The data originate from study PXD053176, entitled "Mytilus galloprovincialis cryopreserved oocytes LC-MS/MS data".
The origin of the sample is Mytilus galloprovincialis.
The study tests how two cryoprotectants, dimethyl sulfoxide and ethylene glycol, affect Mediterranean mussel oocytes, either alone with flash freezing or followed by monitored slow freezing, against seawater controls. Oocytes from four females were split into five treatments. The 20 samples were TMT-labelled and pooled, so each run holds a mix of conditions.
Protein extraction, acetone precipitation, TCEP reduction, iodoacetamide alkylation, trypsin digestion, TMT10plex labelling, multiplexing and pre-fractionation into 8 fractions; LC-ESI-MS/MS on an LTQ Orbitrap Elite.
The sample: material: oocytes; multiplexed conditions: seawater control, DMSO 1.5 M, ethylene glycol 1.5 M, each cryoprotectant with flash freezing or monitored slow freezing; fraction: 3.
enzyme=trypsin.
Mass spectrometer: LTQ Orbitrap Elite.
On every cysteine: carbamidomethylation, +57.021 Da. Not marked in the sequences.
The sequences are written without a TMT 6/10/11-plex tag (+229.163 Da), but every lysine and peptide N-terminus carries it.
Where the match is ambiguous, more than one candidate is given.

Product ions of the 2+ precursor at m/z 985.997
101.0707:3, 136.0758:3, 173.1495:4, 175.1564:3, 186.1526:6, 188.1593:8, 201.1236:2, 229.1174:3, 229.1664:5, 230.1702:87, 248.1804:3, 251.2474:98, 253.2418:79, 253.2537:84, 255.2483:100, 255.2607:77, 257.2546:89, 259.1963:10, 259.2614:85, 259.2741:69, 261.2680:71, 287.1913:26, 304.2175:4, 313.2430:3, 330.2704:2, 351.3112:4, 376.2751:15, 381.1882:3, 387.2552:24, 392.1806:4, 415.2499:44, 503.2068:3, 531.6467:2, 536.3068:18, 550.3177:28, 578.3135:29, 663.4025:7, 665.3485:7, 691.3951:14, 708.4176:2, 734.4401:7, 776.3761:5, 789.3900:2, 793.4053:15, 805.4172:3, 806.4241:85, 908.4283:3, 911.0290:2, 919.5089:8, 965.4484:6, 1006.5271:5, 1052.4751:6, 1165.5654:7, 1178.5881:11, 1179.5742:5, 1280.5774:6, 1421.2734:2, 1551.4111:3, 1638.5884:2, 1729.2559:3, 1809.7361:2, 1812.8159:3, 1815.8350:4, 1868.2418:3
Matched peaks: [(376.28, "y1 +K"), (536.31, "y2 +C"), (665.35, "y3 +E"), (793.41, "y4 +Q"), (908.43, "y5 +D"), (965.45, "y6 +G"), (1052.48, "y7 +S"), (1165.57, "y8 +I"), (287.19, "b1 +G"), (415.25, "b2 +Q"), (578.31, "b3 +Y"), (691.40, "b4 +L"), (806.42, "b5 +D"), (919.51, "b6 +I"), (1006.53, "b7 +S"), (1178.59, "b9 +GD"), (776.38, "y4-NH3"), (789.39, "b5-NH3"), (259.20, "a1"), (387.26, "a2"), (550.32, "a3"), (663.40, "a4"), (392.18, "internal YLD"), (101.07, "immonium Q"), (136.08, "immonium Y"), (230.17, "whole tag")]
Rank 1: GQYLDISGDQECK
Probability: 99%
Next best: none in contention
Mods: only the fixed ones; Matched intensity: 36%; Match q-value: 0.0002; Residues the ladder does not order: none